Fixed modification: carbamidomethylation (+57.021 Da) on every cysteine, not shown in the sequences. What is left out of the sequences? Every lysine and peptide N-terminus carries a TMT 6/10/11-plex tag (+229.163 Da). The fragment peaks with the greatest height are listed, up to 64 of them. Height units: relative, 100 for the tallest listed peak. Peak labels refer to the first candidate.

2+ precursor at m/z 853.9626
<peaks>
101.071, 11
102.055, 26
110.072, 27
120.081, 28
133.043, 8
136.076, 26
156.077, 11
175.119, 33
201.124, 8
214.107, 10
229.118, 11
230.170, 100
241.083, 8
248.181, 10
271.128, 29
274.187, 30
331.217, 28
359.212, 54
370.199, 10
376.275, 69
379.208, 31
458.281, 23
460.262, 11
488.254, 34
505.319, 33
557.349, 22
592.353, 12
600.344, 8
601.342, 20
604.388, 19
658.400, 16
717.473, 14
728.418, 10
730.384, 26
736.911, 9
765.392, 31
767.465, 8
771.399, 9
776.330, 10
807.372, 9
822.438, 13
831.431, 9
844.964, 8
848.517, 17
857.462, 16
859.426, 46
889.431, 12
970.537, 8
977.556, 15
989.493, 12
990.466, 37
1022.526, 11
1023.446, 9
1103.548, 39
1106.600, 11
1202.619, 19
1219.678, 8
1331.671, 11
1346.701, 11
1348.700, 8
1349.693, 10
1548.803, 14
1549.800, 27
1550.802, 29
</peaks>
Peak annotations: 376.275 [y1] | 505.319 [y2] | 604.388 [y3] | 717.473 [y4] | 848.517 [y5] | 977.556 [y6] | 1106.600 [y7] | 1219.678 [y8] | 359.212 [b1] | 488.254 [b2] | 601.342 [b3] | 730.384 [b4] | 859.426 [b5] | 990.466 [b6] | 1103.548 [b7] | 1202.619 [b8] | 1331.671 [b9] | 331.217 [a1] | 460.262 [a2] | 831.431 [a5] | 844.964 [p-H2O^2] | 201.124 [int VE-CO] | 229.118 [int VE] | 102.055 [E immonium] | 230.170 [intact tag]
Plausible peptides: {"EELEEMLVEK": 0.90}
Modified residues: only the fixed ones; Elemental formula: C69[13C]8H129N13[15N]2O25S; Monoisotopic mass: 1705.9214 Da; Mass error: -6.3 ppm; Backbone bonds with an ion: 9 of 9; Protein: Small ribosomal subunit protein uS9m (MRPS9, P82933); Residues: 203-212; Taxon: Homo sapiens; Measured neutral mass: 1705.911 Da; Stretches of unproven order: none

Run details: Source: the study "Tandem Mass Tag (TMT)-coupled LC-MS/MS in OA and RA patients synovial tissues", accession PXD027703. In terms of species, the sample is from Homo sapiens. Experimental condition: run type: fraction series; material: synovial tissue; mixed groups: rheumatoid arthritis pools and osteoarthritis pools; extract: high pH reversed-phase peptide fraction. The proteins underwent trypsin digestion. The fragmentation method was HCD, and the measurements were made on Q Exactive.